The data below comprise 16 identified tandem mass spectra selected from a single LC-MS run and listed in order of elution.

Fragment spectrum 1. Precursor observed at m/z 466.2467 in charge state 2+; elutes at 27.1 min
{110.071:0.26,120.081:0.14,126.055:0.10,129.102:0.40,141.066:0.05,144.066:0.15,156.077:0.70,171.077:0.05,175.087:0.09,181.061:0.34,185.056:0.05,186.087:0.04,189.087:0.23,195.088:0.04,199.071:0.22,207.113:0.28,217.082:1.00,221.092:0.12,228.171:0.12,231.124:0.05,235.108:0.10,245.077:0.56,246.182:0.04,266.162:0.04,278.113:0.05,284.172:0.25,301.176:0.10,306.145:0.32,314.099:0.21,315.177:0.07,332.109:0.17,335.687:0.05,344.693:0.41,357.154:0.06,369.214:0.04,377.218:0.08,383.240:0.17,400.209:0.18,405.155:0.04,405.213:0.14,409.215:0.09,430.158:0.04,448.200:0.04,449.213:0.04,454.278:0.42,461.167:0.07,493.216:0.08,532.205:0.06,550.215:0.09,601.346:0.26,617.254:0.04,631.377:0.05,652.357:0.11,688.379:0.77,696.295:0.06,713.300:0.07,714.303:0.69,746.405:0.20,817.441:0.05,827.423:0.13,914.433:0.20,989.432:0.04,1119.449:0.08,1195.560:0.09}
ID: NADSVQAKV
Reliability: strong, 90%
Also possible: n/a
Mods: none
Chemical formula: C38H66N12O15
Bonds covered: 4 of 8
Protein match: Poly [ADP-ribose] polymerase 1 (PARP1, P09874)
Neutral mass: 930.479 Da
Stretches of unproven order: S4-A7, K8-V9
Fragment matches: 186.087 is b2 | 228.171 is y2-H2O | 246.182 is y2 | 631.377 is y6 | 746.405 is y7 | 817.441 is y8
Looks chimeric with: DESFAVKH [z=2] - 156.077 is y1 | 245.077 is b2 | 284.172 is y2 | 332.109 is b3 | 383.240 is y3 | 454.278 is y4 | 550.215 is b5 | 601.346 is y5 | 688.379 is y6

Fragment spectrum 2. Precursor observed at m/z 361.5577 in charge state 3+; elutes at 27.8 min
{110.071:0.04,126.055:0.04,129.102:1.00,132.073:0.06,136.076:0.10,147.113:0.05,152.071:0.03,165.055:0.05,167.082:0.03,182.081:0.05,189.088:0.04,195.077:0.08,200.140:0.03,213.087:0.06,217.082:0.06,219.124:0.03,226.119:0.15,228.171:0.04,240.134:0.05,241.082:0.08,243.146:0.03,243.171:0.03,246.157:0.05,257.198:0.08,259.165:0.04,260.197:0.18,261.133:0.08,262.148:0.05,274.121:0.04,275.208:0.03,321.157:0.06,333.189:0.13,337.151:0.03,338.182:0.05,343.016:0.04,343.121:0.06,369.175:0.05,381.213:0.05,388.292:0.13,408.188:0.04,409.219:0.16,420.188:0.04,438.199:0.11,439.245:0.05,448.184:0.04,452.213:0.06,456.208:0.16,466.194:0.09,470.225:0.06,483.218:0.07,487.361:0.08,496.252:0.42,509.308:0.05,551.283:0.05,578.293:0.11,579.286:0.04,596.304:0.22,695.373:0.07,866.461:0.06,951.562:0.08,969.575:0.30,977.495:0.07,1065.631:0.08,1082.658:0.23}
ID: QAPEGLKVKL
Reliability: strong, 85%
Also possible: QAPEGLVKKL - very weak, 5%
The order of two neighbouring residues is in doubt.
Mods: none
Chemical formula: C49H87N13O14
Bonds covered: 4 of 9
Protein match: Zinc finger protein 609 (ZNF609, O15014)
Neutral mass: 1081.651 Da
Stretches of unproven order: Q1-G5, K7-V8
Fragment matches, taking the likeliest candidate: 243.171 is y2-NH3 | 260.197 is y2 | 408.188 is b4-H2O | 466.194 is b5-NH3 | 483.218 is b5 | 487.361 is y4 | 578.293 is b6-H2O | 596.304 is b6 | 951.562 is b9 | 1082.658 is precursor

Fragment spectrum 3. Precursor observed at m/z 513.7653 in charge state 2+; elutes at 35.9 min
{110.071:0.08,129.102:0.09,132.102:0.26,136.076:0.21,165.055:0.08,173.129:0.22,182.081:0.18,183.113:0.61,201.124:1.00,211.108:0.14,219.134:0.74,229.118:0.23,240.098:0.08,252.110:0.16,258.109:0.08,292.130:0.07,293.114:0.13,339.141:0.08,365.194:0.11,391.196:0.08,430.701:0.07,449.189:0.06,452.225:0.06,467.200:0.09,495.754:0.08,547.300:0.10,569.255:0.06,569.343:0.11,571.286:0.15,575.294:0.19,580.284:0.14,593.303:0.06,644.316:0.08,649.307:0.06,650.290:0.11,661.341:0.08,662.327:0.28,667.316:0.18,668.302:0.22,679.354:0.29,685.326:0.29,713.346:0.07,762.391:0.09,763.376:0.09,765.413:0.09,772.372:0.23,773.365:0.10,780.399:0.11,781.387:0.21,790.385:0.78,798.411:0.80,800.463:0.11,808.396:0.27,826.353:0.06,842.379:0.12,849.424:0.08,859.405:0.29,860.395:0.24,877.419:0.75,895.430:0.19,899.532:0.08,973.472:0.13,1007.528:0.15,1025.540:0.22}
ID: EVINHSQSL
Reliability: very strong, 99%
Also possible: n/a
Mods: none
Chemical formula: C43H71N13O16
Bonds covered: 6 of 8
Protein match: Protein DOP1B (DOP1B, Q9Y3R5)
Neutral mass: 1025.516 Da
Stretches of unproven order: E1-V2, S6-Q7
Fragment matches: 110.071 is immonium H | 132.102 is y1 | 201.124 is a2 | 211.108 is b2-H2O | 219.134 is y2 | 229.118 is b2 | 252.110 is internal-NH | 339.141 is internal-NHS | 365.194 is internal-INH | 391.196 is y7-NH3^2 | 452.225 is internal-INHS | 467.200 is internal-NHSQ | 571.286 is y5 | 575.294 is b5-H2O | 593.303 is b5 | 662.327 is b6-H2O | 667.316 is y6-H2O | 668.302 is y6-NH3 | 685.326 is y6 | 780.399 is y7-H2O | 781.387 is y7-NH3 | 790.385 is b7-H2O | 798.411 is y7 | 808.396 is b7 | 877.419 is b8-H2O | 895.430 is b8

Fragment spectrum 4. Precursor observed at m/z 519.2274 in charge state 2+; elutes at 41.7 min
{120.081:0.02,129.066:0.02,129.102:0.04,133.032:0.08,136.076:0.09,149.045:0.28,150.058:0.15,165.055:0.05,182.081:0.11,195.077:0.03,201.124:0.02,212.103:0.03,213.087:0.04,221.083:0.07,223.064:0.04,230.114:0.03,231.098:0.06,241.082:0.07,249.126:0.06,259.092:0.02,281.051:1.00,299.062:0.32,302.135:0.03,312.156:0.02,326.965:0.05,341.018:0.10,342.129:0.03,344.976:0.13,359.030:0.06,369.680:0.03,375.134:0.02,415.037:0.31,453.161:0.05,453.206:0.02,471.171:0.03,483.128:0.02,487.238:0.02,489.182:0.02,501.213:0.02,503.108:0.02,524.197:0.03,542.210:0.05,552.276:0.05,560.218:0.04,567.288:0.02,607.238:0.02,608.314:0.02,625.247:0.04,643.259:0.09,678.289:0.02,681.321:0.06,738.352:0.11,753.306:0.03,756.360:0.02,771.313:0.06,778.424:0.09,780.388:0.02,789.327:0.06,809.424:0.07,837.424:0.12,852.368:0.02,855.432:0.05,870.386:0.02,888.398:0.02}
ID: EETEATQVM
Reliability: very strong, 99%
Also possible: n/a
Mods: none
Chemical formula: C41H68N10O19S
Bonds covered: 5 of 8
Protein match: Testis-specific Y-encoded-like protein 4 (TSPYL4, Q9UJ04)
Neutral mass: 1036.440 Da
Stretches of unproven order: T3-E4, T6-Q7
Fragment matches: 150.058 is y1 | 231.098 is a2 | 241.082 is b2-H2O | 249.126 is y2 | 259.092 is b2 | 342.129 is b3-H2O | 471.171 is b4-H2O | 489.182 is b4 | 542.210 is b5-H2O | 560.218 is b5 | 643.259 is b6-H2O | 771.313 is b7-H2O | 789.327 is b7 | 870.386 is b8-H2O | 888.398 is b8

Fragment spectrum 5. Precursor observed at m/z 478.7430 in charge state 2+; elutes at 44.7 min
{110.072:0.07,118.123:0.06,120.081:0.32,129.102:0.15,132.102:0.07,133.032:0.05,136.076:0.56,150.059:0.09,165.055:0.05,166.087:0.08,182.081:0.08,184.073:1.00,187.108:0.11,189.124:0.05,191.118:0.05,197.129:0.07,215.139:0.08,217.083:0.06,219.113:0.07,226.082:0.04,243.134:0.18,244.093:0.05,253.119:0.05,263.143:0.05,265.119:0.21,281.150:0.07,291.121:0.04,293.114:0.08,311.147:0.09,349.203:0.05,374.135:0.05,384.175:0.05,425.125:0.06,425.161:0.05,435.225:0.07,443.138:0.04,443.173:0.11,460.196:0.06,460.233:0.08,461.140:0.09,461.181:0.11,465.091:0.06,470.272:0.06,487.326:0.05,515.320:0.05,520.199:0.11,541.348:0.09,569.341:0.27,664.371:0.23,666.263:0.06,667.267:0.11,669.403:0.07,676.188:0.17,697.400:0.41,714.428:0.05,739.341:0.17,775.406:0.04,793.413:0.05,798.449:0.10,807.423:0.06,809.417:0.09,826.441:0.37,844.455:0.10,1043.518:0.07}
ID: YETKTALM
Reliability: very strong, 98%
Also possible: n/a
Mods: none
Chemical formula: C42H69N9O14S
Bonds covered: 5 of 7
Protein match: SUN domain-containing protein 1 (SUN1, O94901)
Neutral mass: 955.471 Da
Stretches of unproven order: T3-K4, T5-A6
Fragment matches: 136.076 is immonium Y | 150.059 is y1 | 253.119 is b4-NH3^2 | 263.143 is y2 | 265.119 is a2 | 293.114 is b2 | 435.225 is y4 | 664.371 is y6 | 775.406 is y7-H2O | 793.413 is y7 | 807.423 is b7

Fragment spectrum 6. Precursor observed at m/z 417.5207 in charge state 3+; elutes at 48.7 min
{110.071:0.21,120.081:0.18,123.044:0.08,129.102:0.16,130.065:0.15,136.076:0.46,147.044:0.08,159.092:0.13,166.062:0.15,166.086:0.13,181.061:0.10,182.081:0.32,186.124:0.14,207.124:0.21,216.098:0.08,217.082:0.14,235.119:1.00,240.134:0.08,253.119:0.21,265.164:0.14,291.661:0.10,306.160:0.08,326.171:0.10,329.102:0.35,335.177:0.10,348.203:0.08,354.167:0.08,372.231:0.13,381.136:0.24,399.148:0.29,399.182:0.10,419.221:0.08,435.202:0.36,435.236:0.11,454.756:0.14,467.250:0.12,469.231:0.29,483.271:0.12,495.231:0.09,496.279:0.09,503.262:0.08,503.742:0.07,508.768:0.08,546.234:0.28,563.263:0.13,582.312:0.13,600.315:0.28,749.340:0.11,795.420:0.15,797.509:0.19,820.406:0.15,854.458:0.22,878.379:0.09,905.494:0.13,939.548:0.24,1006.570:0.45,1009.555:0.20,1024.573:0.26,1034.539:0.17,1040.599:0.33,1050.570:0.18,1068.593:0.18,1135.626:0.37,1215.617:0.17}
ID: DEKEWQERM
Reliability: strong, 90%
Also possible: n/a
Mods: none
Chemical formula: C52H79N15O19S
Bonds covered: 6 of 8
Protein match: DNA excision repair protein ERCC-5 (ERCC5, P28715)
Neutral mass: 1249.540 Da
Stretches of unproven order: D1-E2, R8-M9
Fragment matches: 159.092 is immonium W | 217.082 is a2 | 306.160 is y2 | 435.202 is y3 | 495.231 is y7-NH3^2 | 503.742 is y7^2 | 546.234 is y4-NH3 | 563.263 is y4 | 749.340 is y5 | 878.379 is y6

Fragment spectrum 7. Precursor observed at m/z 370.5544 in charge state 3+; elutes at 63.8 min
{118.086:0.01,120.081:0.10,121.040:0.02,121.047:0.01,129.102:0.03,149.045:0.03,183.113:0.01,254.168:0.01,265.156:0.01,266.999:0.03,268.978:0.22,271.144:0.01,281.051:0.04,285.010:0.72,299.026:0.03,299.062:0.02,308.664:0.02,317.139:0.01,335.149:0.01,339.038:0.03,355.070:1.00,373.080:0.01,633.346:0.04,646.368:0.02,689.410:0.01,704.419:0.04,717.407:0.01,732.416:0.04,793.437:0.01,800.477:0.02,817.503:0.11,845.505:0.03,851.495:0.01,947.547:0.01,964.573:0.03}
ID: KAYNRVIFV
Reliability: strong, 90%
Also possible: n/a
Mods: none
Chemical formula: C53H84N14O12
Bonds covered: 4 of 8
Protein match: E3 ubiquitin-protein ligase MARCHF1 (MARCHF1, Q8TCQ1)
Neutral mass: 1108.641 Da
Stretches of unproven order: K1-R5
Fragment matches: 118.086 is y1 | 120.081 is immonium F | 183.113 is b2-NH3 | 265.156 is y2 | 308.664 is b5-NH3^2 | 633.346 is b5 | 704.419 is a6 | 732.416 is b6 | 817.503 is a7 | 845.505 is b7

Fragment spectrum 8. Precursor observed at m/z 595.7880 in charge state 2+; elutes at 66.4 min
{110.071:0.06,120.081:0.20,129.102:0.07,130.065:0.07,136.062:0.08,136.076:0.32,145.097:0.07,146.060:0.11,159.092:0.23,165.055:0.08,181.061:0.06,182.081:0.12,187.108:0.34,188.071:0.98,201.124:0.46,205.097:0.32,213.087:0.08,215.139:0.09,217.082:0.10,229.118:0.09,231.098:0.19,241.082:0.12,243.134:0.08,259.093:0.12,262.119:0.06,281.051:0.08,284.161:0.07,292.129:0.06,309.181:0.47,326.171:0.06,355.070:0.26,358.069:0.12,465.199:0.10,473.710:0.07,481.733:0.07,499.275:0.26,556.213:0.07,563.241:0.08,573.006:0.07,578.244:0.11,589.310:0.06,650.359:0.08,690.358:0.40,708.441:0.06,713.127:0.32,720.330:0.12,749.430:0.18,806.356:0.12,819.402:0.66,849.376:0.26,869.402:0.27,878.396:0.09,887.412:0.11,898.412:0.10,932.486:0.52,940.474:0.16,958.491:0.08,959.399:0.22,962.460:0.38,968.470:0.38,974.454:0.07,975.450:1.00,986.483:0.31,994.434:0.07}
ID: EEIETREVW
Reliability: very strong, 99%
Also possible: n/a
Mods: none
Chemical formula: C52H79N13O19
Bonds covered: 6 of 8
Protein match: Cytoplasmic dynein 2 intermediate chain 1 (DYNC2I1, Q8WVS4)
Neutral mass: 1189.561 Da
Stretches of unproven order: R6-E7
Fragment matches: 159.092 is immonium W | 205.097 is y1 | 231.098 is a2 | 241.082 is b2-H2O | 259.093 is b2 | 589.310 is y4 | 690.358 is y5 | 819.402 is y6 | 869.402 is b7-H2O | 887.412 is b7 | 932.486 is y7 | 958.491 is a8 | 968.470 is b8-H2O | 986.483 is b8

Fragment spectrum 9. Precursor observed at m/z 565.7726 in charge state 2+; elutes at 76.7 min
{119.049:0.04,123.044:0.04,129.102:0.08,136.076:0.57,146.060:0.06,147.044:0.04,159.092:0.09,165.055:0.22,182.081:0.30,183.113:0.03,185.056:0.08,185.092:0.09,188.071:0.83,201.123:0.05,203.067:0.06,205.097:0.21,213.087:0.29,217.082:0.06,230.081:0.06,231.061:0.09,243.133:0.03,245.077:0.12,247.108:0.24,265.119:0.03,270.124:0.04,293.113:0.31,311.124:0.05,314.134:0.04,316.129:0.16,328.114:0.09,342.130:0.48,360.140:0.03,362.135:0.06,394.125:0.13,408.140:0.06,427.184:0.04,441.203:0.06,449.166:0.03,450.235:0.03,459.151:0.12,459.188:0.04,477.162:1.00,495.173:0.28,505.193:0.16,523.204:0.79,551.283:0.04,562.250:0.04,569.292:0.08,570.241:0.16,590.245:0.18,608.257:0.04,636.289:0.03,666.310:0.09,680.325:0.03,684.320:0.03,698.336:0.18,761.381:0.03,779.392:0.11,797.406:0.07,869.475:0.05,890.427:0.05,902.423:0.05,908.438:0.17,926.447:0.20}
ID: EVKPDDLEW
Reliability: strong, 90%
Also possible: n/a
Mods: none
Chemical formula: C51H75N11O18
Bonds covered: 5 of 8
Protein match: Selenocysteine insertion sequence-binding protein 2-like (SECISBP2L, Q93073)
Neutral mass: 1129.531 Da
Stretches of unproven order: E1-V2, K3-D5
Fragment matches: 159.092 is immonium W | 201.123 is a2 | 205.097 is y1 | 316.129 is y2-H2O | 551.283 is b5-H2O | 562.250 is y4 | 569.292 is b5 | 666.310 is b6-H2O | 684.320 is b6 | 779.392 is b7-H2O | 797.406 is b7 | 902.423 is y7 | 908.438 is b8-H2O | 926.447 is b8

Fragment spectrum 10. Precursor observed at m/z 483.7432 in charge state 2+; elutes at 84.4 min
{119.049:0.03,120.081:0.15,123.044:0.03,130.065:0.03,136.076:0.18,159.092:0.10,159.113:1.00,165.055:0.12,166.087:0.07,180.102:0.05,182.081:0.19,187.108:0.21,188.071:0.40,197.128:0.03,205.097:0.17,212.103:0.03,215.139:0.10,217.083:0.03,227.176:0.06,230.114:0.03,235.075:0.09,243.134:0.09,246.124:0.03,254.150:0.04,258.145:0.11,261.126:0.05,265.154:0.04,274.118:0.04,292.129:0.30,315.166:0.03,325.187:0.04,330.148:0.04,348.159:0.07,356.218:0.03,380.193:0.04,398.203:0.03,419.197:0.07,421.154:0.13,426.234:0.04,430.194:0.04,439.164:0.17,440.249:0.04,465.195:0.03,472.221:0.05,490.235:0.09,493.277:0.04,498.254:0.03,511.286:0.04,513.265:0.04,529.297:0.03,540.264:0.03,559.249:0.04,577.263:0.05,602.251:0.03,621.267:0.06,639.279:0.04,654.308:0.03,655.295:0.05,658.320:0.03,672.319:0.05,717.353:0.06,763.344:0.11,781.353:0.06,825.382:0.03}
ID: LELDSNLY
Reliability: strong, 90%
Also possible: n/a
Mods: none
Chemical formula: C43H67N9O16
Bonds covered: 4 of 7
Protein match: Myosin-9 (MYH9, P35579)
Neutral mass: 965.472 Da
Stretches of unproven order: L1-E2, D4-N6
Fragment matches: 136.076 is immonium Y | 182.081 is y1 | 215.139 is a2 | 243.134 is b2 | 356.218 is b3 | 540.264 is b5-H2O | 654.308 is b6-H2O | 655.295 is b6-NH3 | 672.319 is b6
Looks chimeric with: SVAASLM[+15.9949]SW [z=2] - 187.108 is b2 | 205.097 is y1 | 258.145 is b3 | 292.129 is y2 | 439.164 is y3 | 529.297 is b6 | 639.279 is y5 | 781.353 is y7

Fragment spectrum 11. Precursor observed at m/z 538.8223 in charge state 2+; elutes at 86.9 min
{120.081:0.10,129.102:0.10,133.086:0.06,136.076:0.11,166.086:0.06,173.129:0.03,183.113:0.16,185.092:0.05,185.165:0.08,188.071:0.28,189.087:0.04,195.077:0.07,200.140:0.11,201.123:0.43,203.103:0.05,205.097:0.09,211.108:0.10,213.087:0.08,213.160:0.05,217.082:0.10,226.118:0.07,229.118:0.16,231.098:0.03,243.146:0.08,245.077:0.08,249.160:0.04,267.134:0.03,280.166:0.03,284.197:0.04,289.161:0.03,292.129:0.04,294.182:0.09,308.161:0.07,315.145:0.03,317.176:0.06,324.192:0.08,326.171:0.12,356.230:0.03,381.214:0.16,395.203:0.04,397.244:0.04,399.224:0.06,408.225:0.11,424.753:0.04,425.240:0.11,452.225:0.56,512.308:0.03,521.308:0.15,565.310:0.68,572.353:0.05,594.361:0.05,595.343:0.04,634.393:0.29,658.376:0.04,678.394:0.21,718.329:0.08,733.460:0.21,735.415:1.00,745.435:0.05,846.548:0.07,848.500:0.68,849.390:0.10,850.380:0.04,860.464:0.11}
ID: ETIVIINKF
Reliability: very strong, 99%
Also possible: n/a
Mods: none
Chemical formula: C51H85N11O14
Bonds covered: 7 of 8
Protein match: RING finger protein 145 (RNF145, Q96MT1)
Neutral mass: 1075.630 Da
Stretches of unproven order: E1-T2
Fragment matches: 120.081 is immonium F | 166.086 is y1 | 203.103 is a2 | 213.087 is b2-H2O | 231.098 is b2 | 294.182 is y2 | 326.171 is b3-H2O | 408.225 is y3 | 425.240 is b4-H2O | 521.308 is y4 | 634.393 is y5 | 733.460 is y6 | 846.548 is y7

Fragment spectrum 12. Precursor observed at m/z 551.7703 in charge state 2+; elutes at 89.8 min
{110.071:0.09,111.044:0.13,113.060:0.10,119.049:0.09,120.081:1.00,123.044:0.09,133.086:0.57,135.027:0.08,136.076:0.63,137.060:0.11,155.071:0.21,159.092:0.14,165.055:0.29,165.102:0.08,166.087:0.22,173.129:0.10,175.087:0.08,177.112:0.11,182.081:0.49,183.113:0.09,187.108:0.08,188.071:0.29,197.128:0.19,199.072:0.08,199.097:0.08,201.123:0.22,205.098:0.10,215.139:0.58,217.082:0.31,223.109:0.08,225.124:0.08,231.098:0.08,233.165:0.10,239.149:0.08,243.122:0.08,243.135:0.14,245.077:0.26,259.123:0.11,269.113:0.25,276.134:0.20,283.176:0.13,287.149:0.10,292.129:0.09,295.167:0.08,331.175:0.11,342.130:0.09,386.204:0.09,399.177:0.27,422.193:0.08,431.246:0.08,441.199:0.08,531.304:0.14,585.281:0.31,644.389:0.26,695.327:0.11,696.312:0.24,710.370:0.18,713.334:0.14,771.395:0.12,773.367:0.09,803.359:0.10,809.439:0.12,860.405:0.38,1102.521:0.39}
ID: ELFQSVHGW
Reliability: very strong, 99%
Also possible: n/a
Mods: none
Chemical formula: C52H71N13O14
Bonds covered: 5 of 8
Protein match: Ubiquitin-protein ligase E3B (UBE3B, Q7Z3V4)
Neutral mass: 1101.526 Da
Stretches of unproven order: E1-L2, S5-V6, H7-G8
Fragment matches: 110.071 is immonium H | 120.081 is immonium F | 159.092 is immonium W | 205.098 is y1 | 215.139 is a2 | 225.124 is b2-H2O | 243.135 is b2 | 399.177 is y3 | 422.193 is y7-NH3^2 | 585.281 is y5 | 695.327 is y6-H2O | 696.312 is y6-NH3 | 713.334 is y6 | 860.405 is y7

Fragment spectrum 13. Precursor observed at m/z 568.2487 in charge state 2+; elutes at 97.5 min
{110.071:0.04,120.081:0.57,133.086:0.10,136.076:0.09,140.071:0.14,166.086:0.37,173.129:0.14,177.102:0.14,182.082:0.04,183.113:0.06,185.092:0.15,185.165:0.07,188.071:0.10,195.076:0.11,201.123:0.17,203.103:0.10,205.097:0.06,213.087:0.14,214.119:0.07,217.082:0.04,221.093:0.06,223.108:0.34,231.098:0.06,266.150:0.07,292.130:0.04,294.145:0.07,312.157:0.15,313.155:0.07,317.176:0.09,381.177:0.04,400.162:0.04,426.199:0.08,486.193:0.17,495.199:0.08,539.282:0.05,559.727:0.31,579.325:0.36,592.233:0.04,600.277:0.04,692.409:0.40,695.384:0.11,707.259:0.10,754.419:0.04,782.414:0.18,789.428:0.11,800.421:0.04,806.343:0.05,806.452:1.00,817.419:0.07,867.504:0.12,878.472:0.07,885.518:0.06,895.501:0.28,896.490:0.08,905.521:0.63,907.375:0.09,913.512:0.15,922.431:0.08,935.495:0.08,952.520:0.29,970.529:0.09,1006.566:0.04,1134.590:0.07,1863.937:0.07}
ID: EVTVDFHCW
Reliability: very strong, 99%
Also possible: n/a
Mods: none
Chemical formula: C52H70N12O15S
Bonds covered: 4 of 8
Protein match: Zinc finger CCCH domain-containing protein 7A (ZC3H7A, Q8IWR0)
Neutral mass: 1134.483 Da
Stretches of unproven order: E1-V2, T3-V4, F6-C8
Fragment matches: 110.071 is immonium H | 120.081 is immonium F | 201.123 is a2 | 205.097 is y1 | 312.157 is b3-H2O | 592.233 is y4 | 707.259 is y5 | 907.375 is y7
Looks chimeric with: ETVNLRSLGF [z=2] - 166.086 is y1 | 223.108 is y2 | 231.098 is b2 | 579.325 is y5 | 692.409 is y6 | 800.421 is b7 | 806.452 is y7 | 905.521 is y8 | 913.512 is b8 | 970.529 is b9 | 1006.566 is y9

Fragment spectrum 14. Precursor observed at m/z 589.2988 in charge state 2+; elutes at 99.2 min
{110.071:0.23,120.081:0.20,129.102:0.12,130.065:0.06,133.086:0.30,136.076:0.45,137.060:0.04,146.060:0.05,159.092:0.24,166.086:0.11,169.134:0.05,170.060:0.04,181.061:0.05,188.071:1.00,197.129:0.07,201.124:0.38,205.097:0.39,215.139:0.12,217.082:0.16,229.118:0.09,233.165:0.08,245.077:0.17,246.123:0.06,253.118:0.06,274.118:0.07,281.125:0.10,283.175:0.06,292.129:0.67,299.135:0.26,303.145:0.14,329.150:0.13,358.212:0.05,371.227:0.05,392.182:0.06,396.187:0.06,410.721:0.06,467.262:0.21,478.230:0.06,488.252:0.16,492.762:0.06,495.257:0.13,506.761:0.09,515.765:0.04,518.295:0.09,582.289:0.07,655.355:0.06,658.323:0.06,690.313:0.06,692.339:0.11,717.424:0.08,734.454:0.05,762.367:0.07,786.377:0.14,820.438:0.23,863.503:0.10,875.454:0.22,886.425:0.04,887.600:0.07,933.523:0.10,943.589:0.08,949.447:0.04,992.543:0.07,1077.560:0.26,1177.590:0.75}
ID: DEIKEFLHF
Reliability: very strong, 99%
Also possible: n/a
Mods: none
Chemical formula: C56H80N12O16
Bonds covered: 6 of 8
Protein match: Lymphocyte antigen 75 (LY75, O60449)
Neutral mass: 1176.583 Da
Stretches of unproven order: D1-E2, E5-F6
Fragment matches: 110.071 is immonium H | 120.081 is immonium F | 166.086 is y1 | 217.082 is a2 | 245.077 is b2 | 303.145 is y2 | 371.227 is internal-EIK | 410.721 is y6^2 | 467.262 is y7^2 | 506.761 is b8^2 | 518.295 is internal-IKEF | 692.339 is y5 | 762.367 is b6 | 820.438 is y6 | 875.454 is b7 | 933.523 is y7 | 1177.590 is precursor

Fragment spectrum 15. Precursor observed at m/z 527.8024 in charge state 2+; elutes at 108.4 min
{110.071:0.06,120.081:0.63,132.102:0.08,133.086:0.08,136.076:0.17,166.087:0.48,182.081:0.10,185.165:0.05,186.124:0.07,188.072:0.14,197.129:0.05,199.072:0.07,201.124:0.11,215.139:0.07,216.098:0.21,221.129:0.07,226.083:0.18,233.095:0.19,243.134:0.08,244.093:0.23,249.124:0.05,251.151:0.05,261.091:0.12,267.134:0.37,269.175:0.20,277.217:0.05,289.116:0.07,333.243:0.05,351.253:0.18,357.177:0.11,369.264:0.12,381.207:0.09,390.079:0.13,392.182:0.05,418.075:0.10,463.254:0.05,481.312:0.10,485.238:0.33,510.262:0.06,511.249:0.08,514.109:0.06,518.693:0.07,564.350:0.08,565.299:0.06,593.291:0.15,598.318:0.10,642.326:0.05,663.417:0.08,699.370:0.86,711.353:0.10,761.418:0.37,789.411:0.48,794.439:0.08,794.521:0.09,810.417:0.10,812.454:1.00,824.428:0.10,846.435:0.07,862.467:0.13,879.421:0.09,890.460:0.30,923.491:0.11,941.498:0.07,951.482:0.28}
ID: METLVHLVL
Reliability: strong, 90%
Also possible: n/a
Mods: none
Chemical formula: C48H83N11O13S
Bonds covered: 5 of 8
Protein match: Ras association domain-containing protein 10 (RASSF10, A6NK89)
Neutral mass: 1053.590 Da
Stretches of unproven order: M1-E2, T3-V5
Fragment matches: 110.071 is immonium H | 132.102 is y1 | 233.095 is a2 | 261.091 is b2 | 481.312 is y4 | 711.353 is b6 | 794.521 is y7 | 824.428 is b7 | 923.491 is b8

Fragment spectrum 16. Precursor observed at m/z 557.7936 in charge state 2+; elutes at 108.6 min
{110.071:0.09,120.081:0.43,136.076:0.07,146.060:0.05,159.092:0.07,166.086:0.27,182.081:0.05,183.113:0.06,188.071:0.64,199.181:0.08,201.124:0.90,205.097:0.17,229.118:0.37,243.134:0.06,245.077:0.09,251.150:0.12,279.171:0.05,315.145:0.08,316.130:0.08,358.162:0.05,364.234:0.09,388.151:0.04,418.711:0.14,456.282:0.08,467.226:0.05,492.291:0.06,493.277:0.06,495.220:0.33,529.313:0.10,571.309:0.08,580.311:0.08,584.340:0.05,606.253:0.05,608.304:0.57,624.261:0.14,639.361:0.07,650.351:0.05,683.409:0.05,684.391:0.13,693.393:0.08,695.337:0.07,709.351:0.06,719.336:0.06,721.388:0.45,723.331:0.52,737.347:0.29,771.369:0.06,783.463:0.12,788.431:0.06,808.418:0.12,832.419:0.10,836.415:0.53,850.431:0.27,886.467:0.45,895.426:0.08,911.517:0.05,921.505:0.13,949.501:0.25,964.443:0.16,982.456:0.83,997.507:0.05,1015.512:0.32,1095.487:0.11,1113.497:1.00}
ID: VEDELHLIF
Reliability: very strong, 99%
Also possible: n/a
Mods: none
Chemical formula: C52H79N11O16
Bonds covered: 6 of 8
Protein match: Cyclin-dependent kinase 17 (CDK17, Q00537)
Neutral mass: 1113.573 Da
Stretches of unproven order: D3-L5
Fragment matches: 110.071 is immonium H | 120.081 is immonium F | 166.086 is y1 | 201.124 is a2 | 229.118 is b2 | 279.171 is y2 | 358.162 is internal-DEL | 364.234 is internal-LHL | 418.711 is b7^2 | 493.277 is internal-ELHL | 495.220 is internal-DELH | 529.313 is y4 | 695.337 is a6 | 723.331 is b6 | 808.418 is a7 | 836.415 is b7 | 886.467 is y7 | 921.505 is a8 | 949.501 is b8 | 997.507 is y8-H2O | 1015.512 is y8
Looks chimeric with: DLVKDIVQW [z=2] - 205.097 is y1 | 456.282 is b4 | 571.309 is b5 | 684.391 is b6 | 783.463 is b7 | 788.431 is y6 | 911.517 is b8

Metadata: Taxon: Homo sapiens. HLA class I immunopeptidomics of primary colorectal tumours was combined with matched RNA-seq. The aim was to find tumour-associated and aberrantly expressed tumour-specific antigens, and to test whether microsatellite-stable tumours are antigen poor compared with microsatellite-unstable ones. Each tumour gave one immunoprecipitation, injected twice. The peptides were analyzed without enzymatic digestion. Mass spectrometer: Orbitrap Ascend.